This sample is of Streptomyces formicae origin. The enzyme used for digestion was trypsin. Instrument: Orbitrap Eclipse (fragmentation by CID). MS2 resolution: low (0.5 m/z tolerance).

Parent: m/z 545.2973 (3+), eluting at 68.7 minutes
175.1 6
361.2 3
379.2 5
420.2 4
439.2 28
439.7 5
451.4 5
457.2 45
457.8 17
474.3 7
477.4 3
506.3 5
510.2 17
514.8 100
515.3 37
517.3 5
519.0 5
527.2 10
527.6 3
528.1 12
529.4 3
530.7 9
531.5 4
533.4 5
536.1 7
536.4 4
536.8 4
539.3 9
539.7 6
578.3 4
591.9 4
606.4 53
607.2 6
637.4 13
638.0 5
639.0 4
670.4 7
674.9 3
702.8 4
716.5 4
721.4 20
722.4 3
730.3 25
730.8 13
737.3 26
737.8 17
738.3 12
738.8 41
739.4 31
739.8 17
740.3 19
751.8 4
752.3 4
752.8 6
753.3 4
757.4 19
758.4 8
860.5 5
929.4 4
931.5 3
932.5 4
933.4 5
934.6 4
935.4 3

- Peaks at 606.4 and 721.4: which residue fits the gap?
  gap=115.0; residue=aspartate (D); residue mass=115.0

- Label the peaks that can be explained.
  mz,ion
175.1,y1
361.2,y2
474.3,y3
757.4,y5
457.2,y6²⁺
514.8,y7²⁺
477.4,b2
606.4,b3
721.4,b4
439.2,b5²⁺
637.4,b8²⁺
730.3,b9²⁺
578.3,a3
539.3,p-H2O³⁺
607.2,b3 iso1
722.4,b4 iso1
758.4,y5 iso1

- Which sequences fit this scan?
  * (+304.21)-TAEDRPWIWR | near certain, 99%

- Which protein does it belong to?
  Glycosyltransferase family 2 protein (J4032_04660, A0ABY3WGS9), residues 184 to 193 (shared; other genes: 1).